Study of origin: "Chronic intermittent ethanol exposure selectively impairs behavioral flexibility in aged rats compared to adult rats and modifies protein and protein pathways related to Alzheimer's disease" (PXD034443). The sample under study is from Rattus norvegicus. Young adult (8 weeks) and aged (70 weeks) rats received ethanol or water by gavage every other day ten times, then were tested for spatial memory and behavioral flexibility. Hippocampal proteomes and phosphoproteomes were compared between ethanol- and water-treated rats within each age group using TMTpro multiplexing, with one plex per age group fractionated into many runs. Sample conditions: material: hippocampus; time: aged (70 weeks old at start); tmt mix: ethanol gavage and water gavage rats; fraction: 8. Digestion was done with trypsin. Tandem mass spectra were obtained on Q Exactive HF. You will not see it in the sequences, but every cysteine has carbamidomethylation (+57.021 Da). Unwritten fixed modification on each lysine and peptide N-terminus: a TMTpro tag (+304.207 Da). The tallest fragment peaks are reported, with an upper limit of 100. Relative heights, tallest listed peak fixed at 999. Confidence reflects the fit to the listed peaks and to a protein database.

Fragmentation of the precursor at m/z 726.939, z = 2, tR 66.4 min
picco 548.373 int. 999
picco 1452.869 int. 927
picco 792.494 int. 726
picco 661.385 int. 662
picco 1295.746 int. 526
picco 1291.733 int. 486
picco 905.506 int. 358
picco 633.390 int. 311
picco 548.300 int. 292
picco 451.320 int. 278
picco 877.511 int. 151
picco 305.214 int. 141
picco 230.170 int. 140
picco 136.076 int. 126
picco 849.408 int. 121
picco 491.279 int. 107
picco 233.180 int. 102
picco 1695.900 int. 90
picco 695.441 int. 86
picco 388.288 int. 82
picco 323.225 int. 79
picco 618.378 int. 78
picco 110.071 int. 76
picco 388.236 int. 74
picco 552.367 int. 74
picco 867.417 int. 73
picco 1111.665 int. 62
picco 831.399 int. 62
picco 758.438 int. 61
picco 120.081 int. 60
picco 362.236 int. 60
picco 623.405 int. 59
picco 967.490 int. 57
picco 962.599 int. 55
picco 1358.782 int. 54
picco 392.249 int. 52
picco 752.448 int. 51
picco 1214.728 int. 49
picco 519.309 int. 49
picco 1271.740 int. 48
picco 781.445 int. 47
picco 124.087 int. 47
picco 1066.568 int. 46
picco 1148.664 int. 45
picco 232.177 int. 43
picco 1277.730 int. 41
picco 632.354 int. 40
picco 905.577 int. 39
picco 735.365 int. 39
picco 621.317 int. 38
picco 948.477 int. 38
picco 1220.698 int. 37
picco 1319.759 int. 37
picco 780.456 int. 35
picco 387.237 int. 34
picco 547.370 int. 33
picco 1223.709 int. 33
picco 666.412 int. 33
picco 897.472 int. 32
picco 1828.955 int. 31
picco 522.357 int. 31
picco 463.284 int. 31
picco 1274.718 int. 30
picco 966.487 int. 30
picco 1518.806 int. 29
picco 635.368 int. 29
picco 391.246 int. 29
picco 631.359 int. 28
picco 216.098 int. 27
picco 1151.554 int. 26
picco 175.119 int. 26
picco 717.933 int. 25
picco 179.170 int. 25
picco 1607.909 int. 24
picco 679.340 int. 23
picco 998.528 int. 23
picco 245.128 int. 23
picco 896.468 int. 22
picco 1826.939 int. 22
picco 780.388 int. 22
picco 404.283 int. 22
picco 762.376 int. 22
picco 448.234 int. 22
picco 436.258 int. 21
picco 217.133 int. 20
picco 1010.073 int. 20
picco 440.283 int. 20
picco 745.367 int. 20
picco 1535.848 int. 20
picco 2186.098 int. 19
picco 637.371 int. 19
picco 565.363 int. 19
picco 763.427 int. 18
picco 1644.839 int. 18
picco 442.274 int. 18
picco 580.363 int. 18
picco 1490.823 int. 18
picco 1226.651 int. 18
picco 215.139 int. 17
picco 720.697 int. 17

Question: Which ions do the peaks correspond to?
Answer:
mz,ion
451.320,y1 +K
548.373,y2 +P
695.441,y3 +F
792.494,y4 +P
905.577,y5 +L
962.599,y6 +G
362.236,b1 +G
491.279,b2 +E
548.300,b3 +G
661.385,b4 +L
758.438,b5 +P
905.506,b6 +F
388.236,y4-NH3 2+
463.284,a2
633.390,a4
877.511,a6
717.933,parent-H2O 2+
1452.869,parent
217.133,int. PF-CO
245.128,int. PF
120.081,imm. F
305.214,tag ion

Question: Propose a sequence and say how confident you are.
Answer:
#1 GEGLPFPK [high, 99%]

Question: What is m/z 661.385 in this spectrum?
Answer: What appears at m/z 661.385 is b4, namely the first 4 residues (GEGL), charge 1+.

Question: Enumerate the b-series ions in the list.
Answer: b1, b2, b3, b4, b5 and b6.

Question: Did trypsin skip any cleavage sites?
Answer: None were missed.